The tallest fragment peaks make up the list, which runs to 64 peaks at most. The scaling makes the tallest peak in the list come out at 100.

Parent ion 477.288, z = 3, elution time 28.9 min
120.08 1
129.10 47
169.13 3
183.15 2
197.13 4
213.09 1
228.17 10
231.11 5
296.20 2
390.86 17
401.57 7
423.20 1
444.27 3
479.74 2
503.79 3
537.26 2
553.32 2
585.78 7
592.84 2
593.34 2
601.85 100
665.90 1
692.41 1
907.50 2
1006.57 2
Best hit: VKPVVSQFLREK
ID confidence: confident, 99%
Calculated monoisotopic mass: 1428.8453 Da
Matched intensity: 84%
Backbone bonds with an ion: 6 of 11
Observed mass: 1428.842 Da
Order taken from the database: S6-Q7, F8-K12
Assigned peaks: immonium F at 120.08, y1-H2O at 129.10, internal PV-CO at 169.13, internal PV at 197.13, b2 at 228.17, internal PVV at 296.20, y10^3+ at 401.57, y11^3+ at 444.27, y8^2+ at 503.79, y9^2+ at 553.32, y10-H2O^2+ at 592.84, y10-NH3^2+ at 593.34, y10^2+ at 601.85, y11^2+ at 665.90, y5 at 692.41, y7 at 907.50, y8 at 1006.57

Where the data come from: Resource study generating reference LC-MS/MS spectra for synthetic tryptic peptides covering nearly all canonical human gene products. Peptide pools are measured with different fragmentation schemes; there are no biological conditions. Recorded for this sample: run type: standard. Precursor fragmentation: HCD. Material: synthetic peptides.